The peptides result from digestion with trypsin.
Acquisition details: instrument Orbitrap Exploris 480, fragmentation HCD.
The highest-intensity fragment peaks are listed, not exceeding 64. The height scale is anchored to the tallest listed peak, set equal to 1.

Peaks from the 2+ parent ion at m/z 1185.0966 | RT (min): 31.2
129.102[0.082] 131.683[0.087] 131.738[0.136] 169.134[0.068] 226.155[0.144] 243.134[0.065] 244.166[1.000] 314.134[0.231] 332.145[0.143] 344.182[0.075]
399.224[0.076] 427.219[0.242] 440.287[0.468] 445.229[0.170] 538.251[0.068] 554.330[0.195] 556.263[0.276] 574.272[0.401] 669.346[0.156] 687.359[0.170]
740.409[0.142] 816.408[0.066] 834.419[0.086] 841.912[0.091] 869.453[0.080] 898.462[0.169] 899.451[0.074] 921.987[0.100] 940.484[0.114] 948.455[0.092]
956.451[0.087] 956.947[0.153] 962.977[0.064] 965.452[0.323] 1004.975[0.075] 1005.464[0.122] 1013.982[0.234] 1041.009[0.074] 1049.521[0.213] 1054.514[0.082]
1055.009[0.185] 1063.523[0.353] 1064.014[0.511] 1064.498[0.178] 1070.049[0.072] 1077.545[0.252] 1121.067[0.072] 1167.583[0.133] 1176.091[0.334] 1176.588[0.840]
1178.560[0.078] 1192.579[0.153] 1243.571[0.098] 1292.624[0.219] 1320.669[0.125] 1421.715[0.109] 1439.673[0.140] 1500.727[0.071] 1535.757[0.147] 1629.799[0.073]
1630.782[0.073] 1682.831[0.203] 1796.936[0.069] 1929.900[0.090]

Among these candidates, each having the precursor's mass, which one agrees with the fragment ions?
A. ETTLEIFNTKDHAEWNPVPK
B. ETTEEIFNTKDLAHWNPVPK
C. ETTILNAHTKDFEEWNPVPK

A, that is, ETTLEIFNTKDHAEWNPVPK. The counts of b and y ions that match are 29 for A, 11 for B and 15 for C.

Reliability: 0.99
Annotated peaks: y2 at 244.17 | y4 at 440.29 | y5 at 554.33 | y6 at 740.41 | y7 at 869.45 | y8 at 940.48 | y9 at 1077.55 | y10 at 1192.58 | y11 at 1320.67 | y12 at 1421.72 | y13 at 1535.76 | y14 at 1682.83 | y14++ at 841.91 | y15++ at 898.46 | y16++ at 962.98 | y18++ at 1070.05 | b3 at 332.15 | b4 at 445.23 | b5 at 574.27 | b6 at 687.36 | b7 at 834.42 | b8 at 948.46 | b9 at 1049.52 | b11 at 1292.62 | b13 at 1500.73 | b16 at 1929.90 | b16++ at 965.45 | b17++ at 1013.98 | b18++ at 1063.52 | y1-H2O at 129.10 | y2-H2O at 226.16 | b3-H2O at 314.13 | b4-H2O at 427.22 | b5-H2O at 556.26 | b6-H2O at 669.35 | b7-H2O at 816.41 | b16-H2O++ at 956.45 | b16-NH3++ at 956.95 | b17-H2O++ at 1004.98 | b17-NH3++ at 1005.46 | b18-H2O++ at 1054.51 | b18-NH3++ at 1055.01 | precursor-H2O++ at 1176.09 | precursor-NH3++ at 1176.59 | internal LE at 243.13 | internal TLE at 344.18